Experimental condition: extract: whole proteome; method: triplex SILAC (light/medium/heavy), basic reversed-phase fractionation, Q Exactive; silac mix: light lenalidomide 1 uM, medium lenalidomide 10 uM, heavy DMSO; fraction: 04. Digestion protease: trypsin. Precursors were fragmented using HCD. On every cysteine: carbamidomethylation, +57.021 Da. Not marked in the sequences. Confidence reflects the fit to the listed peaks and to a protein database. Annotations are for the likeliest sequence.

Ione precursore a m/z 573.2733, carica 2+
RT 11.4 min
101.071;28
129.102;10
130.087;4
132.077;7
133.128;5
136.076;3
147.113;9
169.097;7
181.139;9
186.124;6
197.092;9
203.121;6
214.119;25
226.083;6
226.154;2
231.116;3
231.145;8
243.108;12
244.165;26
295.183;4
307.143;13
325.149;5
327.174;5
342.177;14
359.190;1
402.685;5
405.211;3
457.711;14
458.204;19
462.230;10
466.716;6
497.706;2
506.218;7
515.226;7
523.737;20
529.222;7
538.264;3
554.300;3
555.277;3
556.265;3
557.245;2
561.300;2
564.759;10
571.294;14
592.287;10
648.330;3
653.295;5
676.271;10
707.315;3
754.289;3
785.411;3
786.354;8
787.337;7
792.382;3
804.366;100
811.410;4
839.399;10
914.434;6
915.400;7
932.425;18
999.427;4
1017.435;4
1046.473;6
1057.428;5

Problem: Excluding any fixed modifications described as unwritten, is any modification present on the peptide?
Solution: Modifications to report: none.

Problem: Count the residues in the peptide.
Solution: 9 residues in total.

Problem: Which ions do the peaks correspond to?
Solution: {"y1 +K": 147.113, "y2 +C": 307.143, "y4 +RE": 592.287, "y5 +D": 707.315, "y6 +P": 804.366, "y6++": 402.685, "y7 +Q": 932.425, "y7++": 466.716, "y8 +N": 1046.473, "y8++": 523.737, "b2 +VN": 214.119, "b3 +Q": 342.177, "b7": 839.399, "b8 +C": 999.427, "y1-H2O": 129.102, "y1-NH3": 130.087, "y6-H2O": 786.354, "y6-NH3": 787.337, "y7-NH3": 915.400, "y7-H2O++": 457.711, "y7-NH3++": 458.204, "y8-NH3++": 515.226, "b2-NH3": 197.092, "b3-NH3": 325.149, "a2": 186.124, "a7": 811.410, "parent-NH3++": 564.759, "internal-NQ": 243.108, "Imm-Q": 101.071}

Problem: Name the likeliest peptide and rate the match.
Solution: VNQPDRECK (almost certain)

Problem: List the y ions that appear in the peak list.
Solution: y1, y2, y4, y5, y6, y7 and y8.